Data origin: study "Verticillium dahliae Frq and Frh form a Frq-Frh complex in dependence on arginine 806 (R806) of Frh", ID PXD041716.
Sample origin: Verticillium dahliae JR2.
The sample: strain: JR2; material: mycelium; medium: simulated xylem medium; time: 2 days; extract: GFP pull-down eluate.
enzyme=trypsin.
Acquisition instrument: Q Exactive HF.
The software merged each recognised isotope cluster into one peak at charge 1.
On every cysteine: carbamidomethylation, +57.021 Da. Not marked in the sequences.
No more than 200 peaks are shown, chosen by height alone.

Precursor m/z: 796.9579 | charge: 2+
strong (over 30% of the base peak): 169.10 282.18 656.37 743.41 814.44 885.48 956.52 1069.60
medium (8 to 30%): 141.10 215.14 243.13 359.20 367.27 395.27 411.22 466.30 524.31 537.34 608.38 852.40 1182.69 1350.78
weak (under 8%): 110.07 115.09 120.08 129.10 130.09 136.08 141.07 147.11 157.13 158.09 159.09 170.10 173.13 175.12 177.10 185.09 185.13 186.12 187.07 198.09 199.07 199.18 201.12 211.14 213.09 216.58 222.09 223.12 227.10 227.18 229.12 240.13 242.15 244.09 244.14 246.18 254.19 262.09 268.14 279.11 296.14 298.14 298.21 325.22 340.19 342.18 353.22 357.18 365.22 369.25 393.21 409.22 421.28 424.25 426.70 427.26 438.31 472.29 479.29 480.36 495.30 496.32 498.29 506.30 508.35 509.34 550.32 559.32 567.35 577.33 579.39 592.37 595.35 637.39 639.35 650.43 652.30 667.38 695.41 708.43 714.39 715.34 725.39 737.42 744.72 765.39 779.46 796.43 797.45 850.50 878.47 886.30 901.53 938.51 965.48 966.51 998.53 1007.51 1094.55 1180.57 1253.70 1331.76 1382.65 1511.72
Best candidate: LEPALLAAASPSLPSR
Reliability: 90%
Other possibilities: none found
Formula: C71H121N19O22
Theoretical neutral mass: 1591.8934 Da
Precursor error: +5.0 ppm
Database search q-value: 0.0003
Neutral mass: 1591.901 Da
Termini: one end was not made by the enzyme
Order not fixed by the main ion series: L1-E2
Assignments:
175.12,y1
359.20,y3
472.29,y4
559.32,y5
656.37,y6
743.41,y7
814.44,y8
885.48,y9
956.52,y10
1069.60,y11
1182.69,y12
1350.78,y14
243.13,b2
340.19,b3
411.22,b4
524.31,b5
637.39,b6
708.43,b7
779.46,b8
1331.76,b14
158.09,y1-NH3
342.18,y3-NH3
725.39,y7-H2O
938.51,y10-H2O
667.38,y14-NH3++
393.21,b4-H2O
506.30,b5-H2O
215.14,a2
496.32,a5
141.10,internal PA-CO
157.13,internal AL-CO
169.10,internal PA
173.13,internal SL-CO
185.09,internal SP
185.13,internal AL
199.18,internal LL-CO
201.12,internal SL
211.14,internal LP
227.10,internal EP
227.18,internal LL
282.18,internal PAL
298.14,internal EPA
298.21,internal ALL
369.25,internal ALLA
395.27,internal PALL
466.30,internal PALLA
537.34,internal PALLAA
170.10,internal PA M+1
244.14,b2 M+1